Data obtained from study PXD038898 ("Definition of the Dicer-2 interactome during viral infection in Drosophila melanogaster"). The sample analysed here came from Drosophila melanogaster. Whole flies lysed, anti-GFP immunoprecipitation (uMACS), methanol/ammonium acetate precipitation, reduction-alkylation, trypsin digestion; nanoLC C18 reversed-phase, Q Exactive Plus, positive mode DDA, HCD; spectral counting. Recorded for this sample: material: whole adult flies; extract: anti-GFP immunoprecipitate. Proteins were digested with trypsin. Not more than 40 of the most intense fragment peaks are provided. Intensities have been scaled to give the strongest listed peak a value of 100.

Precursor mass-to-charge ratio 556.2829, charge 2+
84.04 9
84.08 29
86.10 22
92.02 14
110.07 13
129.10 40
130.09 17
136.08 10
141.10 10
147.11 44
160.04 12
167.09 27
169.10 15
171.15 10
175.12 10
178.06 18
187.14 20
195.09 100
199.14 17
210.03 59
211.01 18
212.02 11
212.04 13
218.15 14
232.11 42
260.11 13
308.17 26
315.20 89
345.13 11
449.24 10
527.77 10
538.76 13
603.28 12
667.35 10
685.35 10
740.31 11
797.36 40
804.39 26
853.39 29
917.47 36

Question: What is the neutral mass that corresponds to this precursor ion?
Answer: Applying (m/z − 1.00728) × 2 yields 1110.551 Da.

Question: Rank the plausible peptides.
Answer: GHLDKMDPAK
Confidence: secure, 99%
Other possibilities: none found

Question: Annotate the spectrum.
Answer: 84.08 is Imm-K-NH3 | 86.10 is Imm-L/I | 110.07 is Imm-H | 129.10 is y1-H2O | 130.09 is y1-NH3 | 141.10 is int(PA-CO) | 147.11 is y1 | 167.09 is a2 | 169.10 is int(PA) | 195.09 is b2 | 218.15 is y2 | 308.17 is b3 | 315.20 is y3 | 527.77 is y9++ | 797.36 is b7 | 804.39 is y7 | 917.47 is y8

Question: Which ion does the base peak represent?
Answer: The signal at m/z 195.09 is annotated b2: the first 2 residues (GH), charge 1+.

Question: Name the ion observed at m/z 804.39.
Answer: m/z 804.39 is labelled y7, which refers to the last 7 residues (DKMDPAK), charge 1+.

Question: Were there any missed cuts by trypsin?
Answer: 1 missed, following K5.